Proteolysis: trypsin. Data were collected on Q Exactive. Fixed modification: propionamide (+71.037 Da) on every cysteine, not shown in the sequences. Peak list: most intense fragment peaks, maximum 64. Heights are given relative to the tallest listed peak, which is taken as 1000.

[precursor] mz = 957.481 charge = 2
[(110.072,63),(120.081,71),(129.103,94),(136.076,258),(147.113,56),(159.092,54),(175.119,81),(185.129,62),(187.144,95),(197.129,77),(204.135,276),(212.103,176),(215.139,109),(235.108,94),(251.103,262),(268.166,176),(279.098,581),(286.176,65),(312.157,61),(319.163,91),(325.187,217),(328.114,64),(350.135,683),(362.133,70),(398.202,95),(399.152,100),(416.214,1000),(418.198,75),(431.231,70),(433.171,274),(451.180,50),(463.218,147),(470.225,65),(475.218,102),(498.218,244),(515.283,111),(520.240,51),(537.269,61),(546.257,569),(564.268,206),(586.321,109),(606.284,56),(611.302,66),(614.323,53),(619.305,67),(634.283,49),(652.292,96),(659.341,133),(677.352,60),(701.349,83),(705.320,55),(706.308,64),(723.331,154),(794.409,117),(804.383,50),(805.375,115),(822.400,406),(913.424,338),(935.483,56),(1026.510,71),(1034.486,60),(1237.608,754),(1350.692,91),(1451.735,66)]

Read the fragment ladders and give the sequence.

With a charge of 2+, the precursor at m/z 957.481 amounts to 1912.947 Da as a neutral molecule.

The y series is read from the C-terminus and starts from water plus a proton (19.018):
y1 147.113: +128.095 = K
y2 204.135: +57.022 = G
y3 319.163: +115.028 = D
y4 416.214: +97.051 = P
y5 515.283: +99.069 = V
y6 586.321: +71.038 = A
y7 701.349: +115.028 = D
y9 913.424: +212.075 = a gap, perhaps D + P
y10 1026.510: +113.086 = L/I
y12 1237.608: +211.098 = a gap, perhaps N + P
y13 1350.692: +113.084 = L/I
y14 1451.735: +101.043 = T
Step from the last y ion to MH+: 462.22 = an open gap

Stepping through the b ions from the N-terminus, beginning from a proton (1.007):
b2 279.098: +278.091 = a gap, perhaps D + Y, or F + M, or M + M(+15.99)
b3 350.135: +71.037 = A
b4 463.218: +113.083 = L/I
b5 564.268: +101.050 = T
b6 677.352: +113.084 = L/I

Together the steps give <gap 278.091>ALTL<gap 211.098>L<gap 212.075>DAVPDGK, with each open stretch written as its mass. L is written for L/I.

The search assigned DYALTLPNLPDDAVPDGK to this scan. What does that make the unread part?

Gap 278.091 -> DY (278.090)
Gap 211.098 -> PN (211.096)
Gap 212.075 -> PD (212.080)
Whole peptide: calculated 1912.942 Da, measured 1912.947.

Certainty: near certain, 99%
Assignments:
147.113  y1
204.135  y2
319.163  y3
416.214  y4
515.283  y5
586.321  y6
701.349  y7
913.424  y9
1026.510  y10
1237.608  y12
619.305  y12(2+)
1350.692  y13
1451.735  y14
279.098  b2
350.135  b3
463.218  b4
564.268  b5
677.352  b6
129.103  y1-H2O
398.202  y4-H2O
546.257  b5-H2O
659.341  b6-H2O
251.103  a2
185.129  int(AL)
187.144  int(LT-CO)
197.129  int(VP)
212.103  int(PN)
215.139  int(LT)
235.108  int(YA)
268.166  int(AVP)
286.176  int(ALT)
312.157  int(VPD)
325.187  int(LPN)
328.114  int(PDD)
399.152  int(PDDA)
498.218  int(PDDAV)
537.269  int(PNLPD)
652.292  int(PNLPDD)
136.076  Y immonium